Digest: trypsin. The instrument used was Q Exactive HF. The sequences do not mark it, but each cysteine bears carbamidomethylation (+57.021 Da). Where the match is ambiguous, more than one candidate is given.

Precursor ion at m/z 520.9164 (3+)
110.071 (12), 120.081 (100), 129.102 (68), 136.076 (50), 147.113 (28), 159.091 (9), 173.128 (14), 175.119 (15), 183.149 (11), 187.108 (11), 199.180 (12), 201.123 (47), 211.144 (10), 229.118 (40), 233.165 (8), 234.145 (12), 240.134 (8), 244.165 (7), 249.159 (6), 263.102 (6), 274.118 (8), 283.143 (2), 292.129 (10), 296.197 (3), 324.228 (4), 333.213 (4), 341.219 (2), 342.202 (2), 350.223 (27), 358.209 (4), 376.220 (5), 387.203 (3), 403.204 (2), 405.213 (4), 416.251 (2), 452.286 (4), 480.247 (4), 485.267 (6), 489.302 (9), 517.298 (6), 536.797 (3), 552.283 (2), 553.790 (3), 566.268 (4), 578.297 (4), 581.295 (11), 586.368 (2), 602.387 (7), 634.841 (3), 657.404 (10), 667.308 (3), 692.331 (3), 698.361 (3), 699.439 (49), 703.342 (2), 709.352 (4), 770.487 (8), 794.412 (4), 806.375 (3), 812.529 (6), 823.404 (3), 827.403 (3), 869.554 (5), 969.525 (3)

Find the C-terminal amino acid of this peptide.
Lysine (K)

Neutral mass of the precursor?
Taking the proton mass 1.00728 off the m/z and then multiplying by 3 gives 1559.727 Da.

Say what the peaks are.
120.081 = Imm-F | 129.102 = y1-18 | 147.113 = y1 | 234.145 = y2 | 581.295 = y5 | 292.129 = b3 | 274.118 = b3-18 | 517.298 = y5-64 | 405.213 = b4 | 480.247 = y4 | 709.352 = y6 | 333.213 = y3 | 387.203 = b4-18 | 667.308 = b6 | 823.404 = y7 | 692.331 = y6-17 | 806.375 = y7-17 | 552.283 = b5 | 416.251 = y4-64

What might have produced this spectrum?
FGSLFDANQTM[Oxidation]VSK
Probability: 99%

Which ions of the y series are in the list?
y1, y2, y3, y4, y5, y6 and y7.